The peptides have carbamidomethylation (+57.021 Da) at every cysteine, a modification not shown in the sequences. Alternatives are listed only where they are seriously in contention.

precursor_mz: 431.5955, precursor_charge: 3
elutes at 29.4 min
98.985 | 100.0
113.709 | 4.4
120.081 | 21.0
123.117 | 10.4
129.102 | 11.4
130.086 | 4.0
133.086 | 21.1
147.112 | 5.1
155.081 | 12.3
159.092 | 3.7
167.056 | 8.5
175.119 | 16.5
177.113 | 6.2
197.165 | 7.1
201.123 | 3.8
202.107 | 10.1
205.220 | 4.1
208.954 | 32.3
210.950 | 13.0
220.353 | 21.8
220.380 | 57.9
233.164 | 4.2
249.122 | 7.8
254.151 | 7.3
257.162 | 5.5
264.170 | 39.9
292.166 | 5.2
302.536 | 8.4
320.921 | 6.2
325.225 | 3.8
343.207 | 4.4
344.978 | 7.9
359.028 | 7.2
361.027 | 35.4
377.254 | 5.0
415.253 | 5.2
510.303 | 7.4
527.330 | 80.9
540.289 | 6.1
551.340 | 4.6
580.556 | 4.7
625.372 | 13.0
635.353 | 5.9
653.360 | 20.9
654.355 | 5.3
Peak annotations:
- 527.330: y5
- 264.170: y5^2
- 120.081: imm F
- 653.360: b5
- 175.119: y1
- 625.372: a5
- 510.303: b9^2
- 254.151: internal PGV
- 540.289: b4
- 635.353: b5-H2O
- 257.162: y2-NH3
- 292.166: b2
- 377.254: y7^2
Rank 1: KYTFLLPGVVR [secure, 99%]
Modifications: none | Mass error: -0.4 ppm | Cleavages seen: 6 of 10 | Neutral mass: 1291.765 Da | Stretches of unproven order: K1-Y2, T3-F4, P7-V9

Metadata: The sample was prepared from Toxoplasma gondii RH. The study identifies interaction partners of the Toxoplasma gondii protein VMP1. Anti-HA immunoprecipitates from parasites expressing auxin-degradable, HA-tagged VMP1 (not treated with auxin) were compared with immunoprecipitates from the untagged parental line, in three experiments each. Sample details: strain: RH TIR1; material: tachyzoites grown in human foreskin fibroblasts; genotype: VMP1 auxin-inducible degron, HA-tagged; treatment: no auxin (IAA); time: 48 h post-infection; extract: anti-HA immunoprecipitate. Proteolytic enzyme: trypsin. Spectra were acquired by HCD fragmentation; the instrument was Q Exactive HF.